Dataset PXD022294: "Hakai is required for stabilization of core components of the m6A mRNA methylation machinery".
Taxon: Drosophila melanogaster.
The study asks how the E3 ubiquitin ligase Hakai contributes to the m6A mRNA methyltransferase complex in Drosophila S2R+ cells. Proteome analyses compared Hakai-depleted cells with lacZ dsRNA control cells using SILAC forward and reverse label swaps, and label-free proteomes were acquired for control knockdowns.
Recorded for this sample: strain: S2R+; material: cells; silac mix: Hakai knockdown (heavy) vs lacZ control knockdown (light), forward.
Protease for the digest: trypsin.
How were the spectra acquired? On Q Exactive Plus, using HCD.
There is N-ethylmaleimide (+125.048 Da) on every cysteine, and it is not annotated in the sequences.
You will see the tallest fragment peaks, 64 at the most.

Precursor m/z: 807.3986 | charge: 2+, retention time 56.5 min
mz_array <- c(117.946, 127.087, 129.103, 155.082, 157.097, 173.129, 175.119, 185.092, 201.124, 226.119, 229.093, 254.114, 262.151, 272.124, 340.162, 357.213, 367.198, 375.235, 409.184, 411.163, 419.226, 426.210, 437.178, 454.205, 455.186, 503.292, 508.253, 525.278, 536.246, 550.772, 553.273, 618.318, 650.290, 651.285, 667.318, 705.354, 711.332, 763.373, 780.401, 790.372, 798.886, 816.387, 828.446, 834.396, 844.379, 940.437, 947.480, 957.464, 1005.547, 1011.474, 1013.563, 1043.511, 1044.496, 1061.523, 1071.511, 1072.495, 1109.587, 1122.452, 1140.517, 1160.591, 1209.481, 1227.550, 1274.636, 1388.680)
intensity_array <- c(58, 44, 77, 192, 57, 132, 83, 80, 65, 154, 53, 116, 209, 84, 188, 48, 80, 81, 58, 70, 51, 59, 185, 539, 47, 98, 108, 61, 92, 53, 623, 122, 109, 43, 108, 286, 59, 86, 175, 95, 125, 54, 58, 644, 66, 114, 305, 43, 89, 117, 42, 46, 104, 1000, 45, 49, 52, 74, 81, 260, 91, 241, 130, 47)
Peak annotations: 175.119 [y1], 262.151 [y2], 375.235 [y3], 503.292 [y4], 618.318 [y5], 705.354 [y6], 834.396 [y7], 947.480 [y8], 1061.523 [y9], 1160.591 [y10], 1274.636 [y11], 1388.680 [y12], 155.082 [b2], 226.119 [b3], 340.162 [b4], 454.205 [b5], 553.273 [b6], 667.318 [b7], 780.401 [b8], 816.387 [y7-H2O], 409.184 [y7-NH3++], 1043.511 [y9-H2O], 1044.496 [y9-NH3], 437.178 [b5-NH3], 536.246 [b6-NH3], 650.290 [b7-NH3], 763.373 [b8-NH3], 127.087 [a2], 426.210 [a5], 525.278 [a6], 798.886 [precursor-NH3++], 173.129 [int(IS-CO)], 201.124 [int(IS)], 229.093 [int(NN)]
Possible peptides:
#1 [+26.0157]-AGANNVNIESDQISR (0.85)
Modifications: an acetaldehyde adduct on the N-terminus; Theoretical neutral mass: 1612.7805 Da; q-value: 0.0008; Protein match: Serine/threonine-protein kinase polo (polo, P52304); Observed mass: 1612.783 Da; Order taken from the database: A1-G2